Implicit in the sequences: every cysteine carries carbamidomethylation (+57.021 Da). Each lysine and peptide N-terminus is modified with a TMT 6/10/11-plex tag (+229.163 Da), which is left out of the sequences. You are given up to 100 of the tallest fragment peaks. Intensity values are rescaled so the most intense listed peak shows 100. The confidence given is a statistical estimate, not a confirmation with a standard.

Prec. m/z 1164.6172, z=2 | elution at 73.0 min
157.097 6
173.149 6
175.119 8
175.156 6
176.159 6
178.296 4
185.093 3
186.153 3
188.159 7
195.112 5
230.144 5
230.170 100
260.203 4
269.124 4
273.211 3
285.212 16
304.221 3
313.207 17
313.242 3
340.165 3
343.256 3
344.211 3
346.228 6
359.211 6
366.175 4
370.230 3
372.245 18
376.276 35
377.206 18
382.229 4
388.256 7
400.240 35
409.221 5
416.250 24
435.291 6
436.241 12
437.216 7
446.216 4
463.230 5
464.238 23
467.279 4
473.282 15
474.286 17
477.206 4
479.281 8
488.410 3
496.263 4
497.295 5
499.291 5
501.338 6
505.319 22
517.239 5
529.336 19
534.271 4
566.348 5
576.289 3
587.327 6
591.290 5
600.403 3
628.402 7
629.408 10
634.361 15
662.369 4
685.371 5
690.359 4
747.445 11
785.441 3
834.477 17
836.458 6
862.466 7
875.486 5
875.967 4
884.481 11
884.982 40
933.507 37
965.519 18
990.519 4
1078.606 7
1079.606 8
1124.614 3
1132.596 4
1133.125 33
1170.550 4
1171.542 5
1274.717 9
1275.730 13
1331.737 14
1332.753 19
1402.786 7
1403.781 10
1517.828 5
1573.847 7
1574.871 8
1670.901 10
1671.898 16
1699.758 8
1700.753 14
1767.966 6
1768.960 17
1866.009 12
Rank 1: M[+15.9949]SPPPGNAGPVIMSIEEK - low; M[+15.9949]SPPPGNAGPVIMSLEEK - low
Neutral mass: 2327.220 Da
Peaks accounted for for the first candidate:
whole tag: 230.170
PGN internal: 269.124
PPGN internal: 366.175
y1: 376.276
b1: 377.206
b2-CH4SO: 400.240
a2: 436.241
PPGNA internal: 437.216
PPPGN internal: 463.230
b2: 464.238
b3-CH4SO: 497.295
y2: 505.319
PPPGNA internal: 534.271
y3: 634.361
y4: 747.445
y5: 834.477
b7-CH4SO: 862.466
y15-NH3++: 875.967
y15++: 884.481
b8-CH4SO: 933.507
y6: 965.519
b9-CH4SO: 990.519
y7: 1078.606
y7 isotope: 1079.606
y9: 1274.717
y9 isotope: 1275.730
y10: 1331.737
y11: 1402.786
y11 isotope: 1403.781
y13: 1573.847
y14: 1670.901
y14 isotope: 1671.898
y15: 1767.966

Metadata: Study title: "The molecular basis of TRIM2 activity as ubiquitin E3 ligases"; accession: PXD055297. The study covers Homo sapiens and Mus musculus. The study identifies ubiquitination substrates of the E3 ligase TRIM2 with ubiquitin-specific proximity labelling and TMT proteomics in transfected HEK293-T cells, maps TMEM106B ubiquitination sites and interactors, and profiles the full proteome of wild type versus TRIM2/TRIM3 double knockout mouse stem cell-derived neurons. Experimental condition: method: TMT isobaric labelling, high pH reversed-phase fractionation, nanoLC-MS/MS DDA; fraction: fraction 11. Protease for the digest: trypsin. Method used for fragmentation: HCD.